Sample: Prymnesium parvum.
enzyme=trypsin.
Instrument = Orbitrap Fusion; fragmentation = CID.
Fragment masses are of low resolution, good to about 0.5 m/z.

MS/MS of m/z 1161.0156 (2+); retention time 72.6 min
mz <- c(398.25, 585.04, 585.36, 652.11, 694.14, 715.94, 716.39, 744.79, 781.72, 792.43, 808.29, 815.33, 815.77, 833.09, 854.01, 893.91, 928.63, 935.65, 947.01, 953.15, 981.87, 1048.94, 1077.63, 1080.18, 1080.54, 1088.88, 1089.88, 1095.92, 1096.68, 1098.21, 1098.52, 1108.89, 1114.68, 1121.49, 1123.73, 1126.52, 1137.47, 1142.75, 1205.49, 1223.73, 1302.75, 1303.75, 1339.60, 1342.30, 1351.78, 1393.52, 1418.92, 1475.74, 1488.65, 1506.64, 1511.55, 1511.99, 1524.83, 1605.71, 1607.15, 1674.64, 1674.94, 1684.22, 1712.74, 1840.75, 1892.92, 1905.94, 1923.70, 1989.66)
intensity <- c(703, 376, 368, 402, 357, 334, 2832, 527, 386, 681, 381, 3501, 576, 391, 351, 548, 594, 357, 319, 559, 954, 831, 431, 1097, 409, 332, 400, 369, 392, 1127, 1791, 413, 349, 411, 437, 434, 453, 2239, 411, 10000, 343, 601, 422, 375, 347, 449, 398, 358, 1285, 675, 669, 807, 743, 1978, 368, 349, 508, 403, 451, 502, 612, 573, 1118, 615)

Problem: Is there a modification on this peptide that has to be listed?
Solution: Yes, list carbamidomethylation on C5, carbamidomethylation on C8 and carbamidomethylation on C16.

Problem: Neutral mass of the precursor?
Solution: That works out to 2320.017 Da: (m/z − 1.00728) × 2.

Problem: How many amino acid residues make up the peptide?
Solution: Residue count: 21.

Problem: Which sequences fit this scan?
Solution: GSDVC(cam)QYC(cam)QPPTIVGC(cam)TPPGK - firm, 99%

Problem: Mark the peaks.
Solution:
398.25	y4
716.39	y7
815.33	y8
928.63	y9
1126.52	y11
1223.73	y12
1351.78	y13
1511.99	y14
1674.94	y15
981.87	y17++
1098.52	b9
1393.52	b12
1506.64	b13
1605.71	b14
1923.70	b17
792.43	b7-H2O
953.15	b8-NH3
1488.65	b13-H2O
1905.94	b17-H2O
1080.18	y19-H2O++ or b9-H2O